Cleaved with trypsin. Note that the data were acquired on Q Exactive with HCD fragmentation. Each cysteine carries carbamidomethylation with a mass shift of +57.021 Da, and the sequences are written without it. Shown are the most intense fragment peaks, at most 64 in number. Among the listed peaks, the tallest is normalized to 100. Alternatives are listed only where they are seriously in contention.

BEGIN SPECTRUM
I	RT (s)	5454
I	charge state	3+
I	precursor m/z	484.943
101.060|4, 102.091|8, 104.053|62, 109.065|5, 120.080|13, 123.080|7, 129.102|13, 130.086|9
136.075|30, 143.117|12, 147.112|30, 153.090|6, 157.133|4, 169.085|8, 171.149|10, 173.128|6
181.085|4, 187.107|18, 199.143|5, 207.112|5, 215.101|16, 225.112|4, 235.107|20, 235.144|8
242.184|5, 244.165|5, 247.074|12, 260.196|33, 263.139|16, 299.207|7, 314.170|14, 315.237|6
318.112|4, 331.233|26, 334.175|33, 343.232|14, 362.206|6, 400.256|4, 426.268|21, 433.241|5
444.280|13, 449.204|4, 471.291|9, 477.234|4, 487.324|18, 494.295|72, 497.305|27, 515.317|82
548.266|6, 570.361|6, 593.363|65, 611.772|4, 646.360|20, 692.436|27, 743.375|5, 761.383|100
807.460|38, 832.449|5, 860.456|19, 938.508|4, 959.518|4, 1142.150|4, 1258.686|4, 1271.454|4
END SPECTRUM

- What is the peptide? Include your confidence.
  KTVVAM(ox)DVVYALK
Confidence: confident

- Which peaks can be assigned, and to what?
  761.38 [b7]; 494.30 [y4]; 593.36 [y5]; 104.05 [imm M]; 807.46 [y7]; 260.20 [y2]; 334.18 [internal VYA]; 147.11 [y1]; 136.08 [imm Y]; 692.44 [y6]; 331.23 [y3]; 235.11 [internal YA]; 646.36 [b6]; 860.46 [b8]; 187.11 [internal DV-CO]; 215.10 [internal DV]; 263.14 [internal VY]; 314.17 [internal DVV]; 129.10 [y1-H2O]; 171.15 [internal VV-CO]; 130.09 [y1-NH3]; 235.14 [internal VY-CO]; 362.21 [internal VVY]; 207.11 [internal YA-CO]; 199.14 [internal VV]; 743.38 [b7-H2O]; 242.18 [y2-H2O]; 433.24 [internal VVYA]; 477.23 [internal DVVY]; 959.52 [b9]

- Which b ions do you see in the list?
  b6, b7, b8 and b9.

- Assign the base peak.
  At m/z 761.383 the ion is b7, which denotes the first 7 residues (KTVVAMD), charge 1+.

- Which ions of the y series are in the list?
  y1, y2, y3, y4, y5, y6 and y7.